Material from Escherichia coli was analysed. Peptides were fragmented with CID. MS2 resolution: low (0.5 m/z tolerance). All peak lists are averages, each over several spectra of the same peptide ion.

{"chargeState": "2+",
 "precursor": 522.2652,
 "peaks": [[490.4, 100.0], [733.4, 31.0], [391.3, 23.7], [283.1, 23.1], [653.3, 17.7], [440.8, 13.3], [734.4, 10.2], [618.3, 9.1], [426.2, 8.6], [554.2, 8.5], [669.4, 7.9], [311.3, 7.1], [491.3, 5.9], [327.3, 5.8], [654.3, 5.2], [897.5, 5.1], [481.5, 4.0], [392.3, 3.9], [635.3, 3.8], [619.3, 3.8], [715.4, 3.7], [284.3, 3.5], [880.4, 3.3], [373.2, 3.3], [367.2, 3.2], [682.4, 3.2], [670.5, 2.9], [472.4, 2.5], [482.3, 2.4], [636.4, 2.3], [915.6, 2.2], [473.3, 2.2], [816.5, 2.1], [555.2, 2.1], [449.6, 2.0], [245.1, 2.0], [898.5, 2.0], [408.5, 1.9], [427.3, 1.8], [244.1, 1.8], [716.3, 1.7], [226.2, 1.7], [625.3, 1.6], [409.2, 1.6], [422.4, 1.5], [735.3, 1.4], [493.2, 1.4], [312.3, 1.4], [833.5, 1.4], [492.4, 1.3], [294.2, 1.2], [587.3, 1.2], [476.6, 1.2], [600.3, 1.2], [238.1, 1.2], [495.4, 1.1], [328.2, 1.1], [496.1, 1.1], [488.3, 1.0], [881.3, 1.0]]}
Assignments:
mz,ion
391.3,y3
490.4,y4
618.3,y5
733.4,y6
440.8,y7(2+)
311.3,b2
426.2,b3
554.2,b4
653.3,b5
897.5,b7
373.2,y3-H2O
715.4,y6-H2O
635.3,b5-H2O
283.1,a2
392.3,y3+i
427.3,b3+i
491.3,y4+i
555.2,b4+i
619.3,y5+i
654.3,b5+i
716.3,y6-H2O+i
734.4,y6+i
898.5,b7+i
ID: YFDKVPM[Oxidation]K - 0.99
Organism: Escherichia coli; Order taken from the database: P6-M7